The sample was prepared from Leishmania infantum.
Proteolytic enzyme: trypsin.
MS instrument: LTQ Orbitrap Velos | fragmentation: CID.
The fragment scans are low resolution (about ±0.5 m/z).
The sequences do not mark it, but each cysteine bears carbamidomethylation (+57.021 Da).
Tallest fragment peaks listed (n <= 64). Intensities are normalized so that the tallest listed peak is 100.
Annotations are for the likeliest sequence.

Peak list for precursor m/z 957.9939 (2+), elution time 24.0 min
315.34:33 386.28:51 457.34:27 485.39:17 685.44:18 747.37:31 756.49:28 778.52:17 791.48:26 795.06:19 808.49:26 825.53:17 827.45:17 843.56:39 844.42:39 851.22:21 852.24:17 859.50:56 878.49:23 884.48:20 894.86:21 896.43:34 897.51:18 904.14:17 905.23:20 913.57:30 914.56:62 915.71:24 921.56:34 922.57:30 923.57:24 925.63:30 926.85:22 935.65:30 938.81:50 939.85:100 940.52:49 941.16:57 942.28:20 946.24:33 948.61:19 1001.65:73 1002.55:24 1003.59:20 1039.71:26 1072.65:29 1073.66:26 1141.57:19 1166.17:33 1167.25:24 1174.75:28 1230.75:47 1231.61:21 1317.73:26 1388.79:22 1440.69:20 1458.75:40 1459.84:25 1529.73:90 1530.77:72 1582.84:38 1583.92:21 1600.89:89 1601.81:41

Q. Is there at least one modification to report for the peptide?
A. None to report.

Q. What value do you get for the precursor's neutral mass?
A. Take the m/z, subtract 1.00728, multiply what remains by 2, and you get 1913.973 Da.

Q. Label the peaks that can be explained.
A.
mz,ion
315.34,y3 +PAK
386.28,y4 +A
457.34,y5 +A
756.49,y8 +AEV
827.45,y9 +A
1001.65,y11 +SS
1072.65,y12 +A
1230.75,y14 +GT
1317.73,y15 +S
1388.79,y16 +A
851.22,y20 2+
843.56,b10
1458.75,b17
1529.73,b18 +A
1600.89,b19 +A
825.53,b10-H2O
1141.57,b14-H2O
1582.84,b19-H2O
685.44,b8 or y7
914.56,y10 or b11
1002.55,y11 iso1
1231.61,y14 iso1
1459.84,b17 iso1
1530.77,b18 iso1
1583.92,b19-H2O iso1
1601.81,b19 iso1

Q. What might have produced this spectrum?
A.
  DVAAAVASGTASSAAEVAAPAK: high